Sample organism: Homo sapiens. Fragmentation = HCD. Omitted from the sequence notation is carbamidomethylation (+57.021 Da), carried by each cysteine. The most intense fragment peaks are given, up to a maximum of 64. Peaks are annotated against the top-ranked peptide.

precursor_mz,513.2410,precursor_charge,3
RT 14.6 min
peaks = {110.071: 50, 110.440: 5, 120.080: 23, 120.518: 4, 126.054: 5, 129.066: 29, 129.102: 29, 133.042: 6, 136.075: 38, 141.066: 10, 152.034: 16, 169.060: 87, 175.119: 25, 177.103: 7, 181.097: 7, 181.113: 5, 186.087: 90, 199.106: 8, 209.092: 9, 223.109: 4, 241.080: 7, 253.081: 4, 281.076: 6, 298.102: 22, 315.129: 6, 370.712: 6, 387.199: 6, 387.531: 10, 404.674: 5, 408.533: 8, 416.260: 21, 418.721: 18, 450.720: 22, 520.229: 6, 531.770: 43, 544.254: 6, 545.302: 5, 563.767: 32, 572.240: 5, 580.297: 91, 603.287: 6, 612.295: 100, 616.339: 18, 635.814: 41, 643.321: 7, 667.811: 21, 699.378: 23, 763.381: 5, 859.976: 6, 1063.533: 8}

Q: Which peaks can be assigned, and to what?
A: [(175.119, "y1+ +R"), (416.260, "y3+ +LQ"), (545.302, "y4+ +E"), (616.339, "y5+ +A"), (763.381, "y6+ +M(ox)"), (450.720, "y7++ +H"), (563.767, "y9++ +PE"), (612.295, "y10++ +P"), (408.533, "y10+++"), (186.087, "b2+ +GQ"), (315.129, "b3+ +E"), (699.378, "y6-CH4SO+"), (418.721, "y7-CH4SO++"), (531.770, "y9-CH4SO++"), (580.297, "y10-CH4SO++"), (603.287, "y10-H2O++"), (667.811, "y11-H2O++"), (169.060, "b2-NH3+"), (298.102, "b3-NH3+"), (110.071, "immonium H")]

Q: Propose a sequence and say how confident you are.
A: GQEPPEHM(ox)AELQR
ID confidence: 0.99